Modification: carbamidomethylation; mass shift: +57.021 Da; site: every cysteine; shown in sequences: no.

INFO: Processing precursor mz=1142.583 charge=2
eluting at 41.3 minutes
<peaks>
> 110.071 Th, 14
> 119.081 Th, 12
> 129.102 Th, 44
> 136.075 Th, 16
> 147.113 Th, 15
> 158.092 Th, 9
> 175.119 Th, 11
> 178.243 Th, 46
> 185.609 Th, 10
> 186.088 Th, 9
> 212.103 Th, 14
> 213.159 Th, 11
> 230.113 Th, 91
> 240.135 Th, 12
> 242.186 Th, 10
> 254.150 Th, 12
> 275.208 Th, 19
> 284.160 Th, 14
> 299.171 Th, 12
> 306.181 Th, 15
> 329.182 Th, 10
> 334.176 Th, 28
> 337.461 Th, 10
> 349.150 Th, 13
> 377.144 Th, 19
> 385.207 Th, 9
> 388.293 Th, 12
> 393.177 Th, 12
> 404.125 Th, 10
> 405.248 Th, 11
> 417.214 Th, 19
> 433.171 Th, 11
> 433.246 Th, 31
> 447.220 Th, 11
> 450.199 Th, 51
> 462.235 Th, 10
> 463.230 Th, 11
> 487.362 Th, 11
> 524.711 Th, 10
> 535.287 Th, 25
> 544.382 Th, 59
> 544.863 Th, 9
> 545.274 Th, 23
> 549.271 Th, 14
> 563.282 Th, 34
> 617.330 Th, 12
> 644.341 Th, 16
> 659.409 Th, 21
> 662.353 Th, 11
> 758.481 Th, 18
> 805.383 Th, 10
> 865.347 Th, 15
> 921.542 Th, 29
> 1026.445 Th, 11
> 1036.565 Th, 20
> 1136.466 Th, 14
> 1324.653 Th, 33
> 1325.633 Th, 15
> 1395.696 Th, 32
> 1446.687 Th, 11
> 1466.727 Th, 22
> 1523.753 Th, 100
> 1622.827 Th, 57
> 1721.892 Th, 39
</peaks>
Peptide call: TQYGIVVGAACQDYVDGVIKK - 0.99
Calculated mass: 2283.1569 Da; Explained intensity: 72%; Bond coverage: 18 of 20; Observed mass: 2283.151 Da
Fragment matches:
y14: 1523.753
b2: 230.113
y5: 544.382
y15: 1622.827
b4: 450.199
y1-H2O: 129.102
y16: 1721.892
b5: 563.282
y11: 1324.653
y12: 1395.696
internal YGIV: 433.246
y8: 921.542
internal YGI: 334.176
a5: 535.287
b5-H2O: 545.274
y13: 1466.727
y6: 659.409
y9: 1036.565
y2: 275.208
y7: 758.481
b6-H2O: 644.341
imm(Y): 136.075
y1: 147.113
b2-H2O: 212.103
internal QYG: 349.150
internal VGAA: 299.171
y3: 388.293
b3: 393.177
b6: 662.353
internal IV: 213.159
b4-NH3: 433.171
y4: 487.362
internal IK: 242.186
internal QYGI: 462.235
internal CQD: 404.125
internal DGVI: 385.207

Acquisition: Species of origin: Prevotella intermedia ATCC 25611 = DSM 20706. Sample details: strain: ATCC 25611; medium: brain-heart infusion and tryptic soy broth with hemin, vitamin K and cysteine; time: 24 h growth. Enzymatic digestion was performed using trypsin. The peptides were measured on Orbitrap Fusion Lumos.